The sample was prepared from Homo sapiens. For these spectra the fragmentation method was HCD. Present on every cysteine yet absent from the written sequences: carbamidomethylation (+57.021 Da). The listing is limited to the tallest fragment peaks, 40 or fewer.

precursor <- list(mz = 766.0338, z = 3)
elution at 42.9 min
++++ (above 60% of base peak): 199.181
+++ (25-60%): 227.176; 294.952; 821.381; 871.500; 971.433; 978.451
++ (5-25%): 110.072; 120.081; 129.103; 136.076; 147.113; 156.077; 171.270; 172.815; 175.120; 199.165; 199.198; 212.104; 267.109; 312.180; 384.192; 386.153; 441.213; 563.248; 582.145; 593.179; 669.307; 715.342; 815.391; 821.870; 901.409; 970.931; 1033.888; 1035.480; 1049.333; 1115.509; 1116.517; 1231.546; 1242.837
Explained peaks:
199.18 a2
821.38 y14^2
227.18 b2
978.45 y8
110.07 imm H
1116.52 y9 isotope
715.34 y12^2
815.39 y7
970.93 y18^2
669.31 y6-17
1115.51 y9
175.12 y1
212.10 internal NP
312.18 y2
136.08 imm Y
Sequences that fit:
#1 LLEGGANPDAKDHYEATAMHR 90%
Chemical formula: C97H150N30O33S
Precursor mass error: +4.1 ppm
Share of listed intensity explained: 49%
Bond coverage: 9 of 20
Source protein: 26S proteasome non-ATPase regulatory subunit 10 (PSMD10, O75832)
Protein's organism: Homo sapiens
Observed mass: 2295.080 Da
Order taken from the database: G4-N7, P8-D9, A10-D12, E15-M19